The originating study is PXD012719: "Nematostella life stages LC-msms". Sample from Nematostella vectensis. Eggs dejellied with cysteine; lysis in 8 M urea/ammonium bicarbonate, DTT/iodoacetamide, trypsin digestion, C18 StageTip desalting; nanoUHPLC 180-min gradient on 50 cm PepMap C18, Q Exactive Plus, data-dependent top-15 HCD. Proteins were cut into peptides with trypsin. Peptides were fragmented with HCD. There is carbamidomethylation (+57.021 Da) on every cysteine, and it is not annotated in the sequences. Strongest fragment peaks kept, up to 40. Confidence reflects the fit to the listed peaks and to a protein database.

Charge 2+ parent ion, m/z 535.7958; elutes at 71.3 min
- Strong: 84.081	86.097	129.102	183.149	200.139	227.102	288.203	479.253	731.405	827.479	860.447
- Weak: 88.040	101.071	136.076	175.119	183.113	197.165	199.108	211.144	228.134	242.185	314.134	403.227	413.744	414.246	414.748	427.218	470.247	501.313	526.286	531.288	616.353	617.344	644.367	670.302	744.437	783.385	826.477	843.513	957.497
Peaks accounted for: 175.119 y1, 288.203 y2, 403.227 y3, 531.288 y4, 644.367 y5, 731.405 y6, 860.447 y7, 957.497 y8, 479.253 y8(2+), 211.144 b2, 427.218 b4, 783.385 b7, 470.247 y8-H2O(2+), 183.149 a2, 199.108 int PE-CO, 227.102 int PE, 314.134 int PES, 670.302 int PESLQD, 86.097 immonium L/I, 88.040 immonium D, 101.071 immonium Q
Likeliest peptide: LPESLQDIR
Confidence: 0.99
PTMs: none; Formula: C46H79N13O16; Backbone bonds with an ion: 8 of 8; Taxon: Nematostella vectensis; Measured neutral mass: 1069.577 Da; Order not fixed by the main ion series: none